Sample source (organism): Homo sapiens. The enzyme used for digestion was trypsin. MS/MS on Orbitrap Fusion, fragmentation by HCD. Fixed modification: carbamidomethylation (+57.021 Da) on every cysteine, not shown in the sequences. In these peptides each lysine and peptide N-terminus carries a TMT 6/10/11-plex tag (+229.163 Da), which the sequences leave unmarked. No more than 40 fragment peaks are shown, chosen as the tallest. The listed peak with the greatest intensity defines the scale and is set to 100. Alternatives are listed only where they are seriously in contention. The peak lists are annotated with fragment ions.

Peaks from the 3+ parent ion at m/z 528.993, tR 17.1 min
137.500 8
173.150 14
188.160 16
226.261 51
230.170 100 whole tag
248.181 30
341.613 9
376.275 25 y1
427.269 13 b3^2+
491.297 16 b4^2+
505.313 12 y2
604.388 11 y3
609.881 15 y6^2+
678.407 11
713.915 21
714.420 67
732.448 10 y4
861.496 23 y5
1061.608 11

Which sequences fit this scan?
HKEQVEK (0.99)

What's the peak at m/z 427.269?
m/z 427.269 is labelled b3^2+, which refers to the first 3 residues (HKE), charge 2+.